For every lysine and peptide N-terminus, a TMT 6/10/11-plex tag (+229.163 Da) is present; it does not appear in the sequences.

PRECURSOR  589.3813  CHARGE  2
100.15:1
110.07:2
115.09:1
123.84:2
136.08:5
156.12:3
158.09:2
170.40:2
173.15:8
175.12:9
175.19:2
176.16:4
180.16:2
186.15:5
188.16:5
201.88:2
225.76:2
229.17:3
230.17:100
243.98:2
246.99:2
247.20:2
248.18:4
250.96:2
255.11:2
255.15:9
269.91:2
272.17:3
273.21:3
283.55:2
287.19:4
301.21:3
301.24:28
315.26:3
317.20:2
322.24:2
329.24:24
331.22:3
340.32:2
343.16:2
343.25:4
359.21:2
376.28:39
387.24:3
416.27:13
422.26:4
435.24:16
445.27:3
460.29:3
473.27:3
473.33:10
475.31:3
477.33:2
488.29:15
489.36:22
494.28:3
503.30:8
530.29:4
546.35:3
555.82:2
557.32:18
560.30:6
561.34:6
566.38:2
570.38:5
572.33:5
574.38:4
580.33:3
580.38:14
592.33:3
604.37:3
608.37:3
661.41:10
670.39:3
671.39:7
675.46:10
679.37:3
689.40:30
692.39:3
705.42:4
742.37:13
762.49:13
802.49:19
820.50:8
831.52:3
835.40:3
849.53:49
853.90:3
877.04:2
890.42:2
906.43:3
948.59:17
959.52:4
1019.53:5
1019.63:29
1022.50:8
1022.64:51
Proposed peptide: VSSSVLK (high)
Modified residues: only the fixed ones
Theoretical neutral mass: 1176.7484 Da
Matched intensity: 49%
Neutral mass: 1176.748 Da
Stretches of unproven order: S4-V5
Peak labels: y1 (376.28) | y2 (489.36) | y4 (675.46) | y5 (762.49) | y6 (849.53) | b1 (329.24) | b2 (416.27) | b3 (503.30) | b5 (689.40) | b6 (802.49) | y6-H2O (831.52) | b4-H2O (572.33) | b5-H2O (671.39) | a1 (301.24) | a3 (475.31) | a5 (661.41) | precursor-H2O²⁺ (580.38) | cleaved tag (230.17)

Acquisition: Organism: Canis lupus familiaris. The sample: strain: MDCK-II. Digestion enzyme: trypsin. The instrument used was Orbitrap Fusion Lumos.